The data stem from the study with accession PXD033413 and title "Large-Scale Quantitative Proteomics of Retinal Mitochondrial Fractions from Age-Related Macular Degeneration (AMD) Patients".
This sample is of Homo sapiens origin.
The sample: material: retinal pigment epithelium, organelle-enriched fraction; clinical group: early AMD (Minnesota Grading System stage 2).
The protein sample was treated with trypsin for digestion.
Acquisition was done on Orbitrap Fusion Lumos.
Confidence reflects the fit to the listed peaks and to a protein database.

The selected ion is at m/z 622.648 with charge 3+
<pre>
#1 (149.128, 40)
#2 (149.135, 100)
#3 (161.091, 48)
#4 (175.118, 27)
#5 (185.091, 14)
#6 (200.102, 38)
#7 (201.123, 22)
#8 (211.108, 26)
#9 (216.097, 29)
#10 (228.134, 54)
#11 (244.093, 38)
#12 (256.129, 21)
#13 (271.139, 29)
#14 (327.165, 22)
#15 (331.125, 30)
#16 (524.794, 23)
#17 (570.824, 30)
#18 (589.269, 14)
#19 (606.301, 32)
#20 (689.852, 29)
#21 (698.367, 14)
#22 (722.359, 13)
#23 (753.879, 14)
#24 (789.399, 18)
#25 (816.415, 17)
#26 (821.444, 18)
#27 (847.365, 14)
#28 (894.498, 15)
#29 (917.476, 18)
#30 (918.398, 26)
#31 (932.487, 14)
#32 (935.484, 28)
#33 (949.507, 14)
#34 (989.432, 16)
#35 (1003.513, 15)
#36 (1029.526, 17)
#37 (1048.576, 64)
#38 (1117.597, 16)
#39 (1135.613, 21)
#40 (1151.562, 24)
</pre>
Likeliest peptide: VQEQVHTLLSQDQAQAA
Posterior probability: 99%
PTMs: none; Theoretical neutral mass: 1864.9279 Da; Matched intensity: 39%; Backbone bonds with an ion: 8 of 16; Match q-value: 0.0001; Source protein: Cytoskeleton-associated protein 4 (CKAP4, Q07065); Location: 506-522; Taxon: Homo sapiens; Observed mass: 1864.922 Da; Specificity: one end was not made by the enzyme; Residues whose order the peaks leave open: V1-Q2, E3-L8, Q11-D12
Annotation:
161.091 → y2
228.134 → b2
935.484 → b8
1048.576 → b9
524.794 → b9^2
1135.613 → b10
689.852 → b12^2
753.879 → b13^2
789.399 → b14^2
271.139 → y3-H2O
211.108 → b2-NH3
917.476 → b8-H2O
1117.597 → b10-H2O
331.125 → int. SQD